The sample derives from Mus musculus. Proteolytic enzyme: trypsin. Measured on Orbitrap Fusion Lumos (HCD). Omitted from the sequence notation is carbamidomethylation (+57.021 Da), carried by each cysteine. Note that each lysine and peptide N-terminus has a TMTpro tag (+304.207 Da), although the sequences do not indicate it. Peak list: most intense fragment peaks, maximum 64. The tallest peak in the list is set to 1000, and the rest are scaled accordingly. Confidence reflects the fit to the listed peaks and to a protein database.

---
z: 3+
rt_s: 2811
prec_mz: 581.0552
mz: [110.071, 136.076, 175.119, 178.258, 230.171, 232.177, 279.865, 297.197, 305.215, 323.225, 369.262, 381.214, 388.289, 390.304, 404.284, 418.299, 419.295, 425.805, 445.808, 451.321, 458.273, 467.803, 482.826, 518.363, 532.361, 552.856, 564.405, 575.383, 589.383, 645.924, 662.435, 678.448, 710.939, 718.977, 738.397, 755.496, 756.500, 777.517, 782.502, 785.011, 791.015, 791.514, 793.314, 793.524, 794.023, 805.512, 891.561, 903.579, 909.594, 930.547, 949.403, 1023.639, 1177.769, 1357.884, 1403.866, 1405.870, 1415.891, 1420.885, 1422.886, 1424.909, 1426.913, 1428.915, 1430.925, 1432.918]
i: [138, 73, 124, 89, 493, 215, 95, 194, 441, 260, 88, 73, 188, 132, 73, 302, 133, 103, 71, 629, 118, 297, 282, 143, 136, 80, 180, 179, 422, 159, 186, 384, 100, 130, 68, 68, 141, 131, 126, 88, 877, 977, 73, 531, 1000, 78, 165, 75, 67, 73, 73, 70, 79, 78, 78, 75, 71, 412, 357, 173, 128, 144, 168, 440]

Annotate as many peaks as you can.
y1 +K 451.321
y2 +I 564.405
y3 +N 678.448
y4 +V 777.517
y5 +N 891.561
y6++ +K 662.435
b1 +L 418.299
b2++ +K 425.805
b3++ +N 482.826
b4++ +V 532.361
b5++ +N 589.383
b6++ +I 645.924
a1 390.304
parent-NH3+++ 575.383
tag ion 305.215

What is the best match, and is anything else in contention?
LKNVNIK
Estimated confidence: 99%
Competing matches: n/a

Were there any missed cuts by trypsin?
1 in total, after K2.